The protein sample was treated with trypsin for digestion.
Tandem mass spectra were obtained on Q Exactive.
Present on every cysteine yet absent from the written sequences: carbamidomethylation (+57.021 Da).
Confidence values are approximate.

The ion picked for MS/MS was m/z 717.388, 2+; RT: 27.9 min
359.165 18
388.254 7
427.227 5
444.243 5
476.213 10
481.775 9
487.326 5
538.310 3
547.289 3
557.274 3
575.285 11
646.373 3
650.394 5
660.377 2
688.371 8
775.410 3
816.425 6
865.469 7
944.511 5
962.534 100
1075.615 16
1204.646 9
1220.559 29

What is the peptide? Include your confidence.
SAAELPSQYVLQK
Confidence in the match: high, 99%

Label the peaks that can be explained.
y3 388.254 | internal-PSQY 476.213 | y8^2+ 481.775 | y4 487.326 | y9^2+ 538.310 | internal-PSQYV 575.285 | y5 650.394 | internal-PSQYVL 688.371 | y7 865.469 | y8-H2O 944.511 | y8 962.534 | y9 1075.615 | y10 1204.646

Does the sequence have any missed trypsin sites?
Count: 0.

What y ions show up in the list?
y3, y4, y5, y7, y8, y9 and y10.

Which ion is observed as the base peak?
Ion: y8. m/z: 962.534. Corresponds to the last 8 residues (PSQYVLQK), charge 1+.

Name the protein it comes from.
Protein transport protein SEC24 B (SEC24B, Q9M291), residues 1013 to 1025 (other genes whose proteins hold it: 4).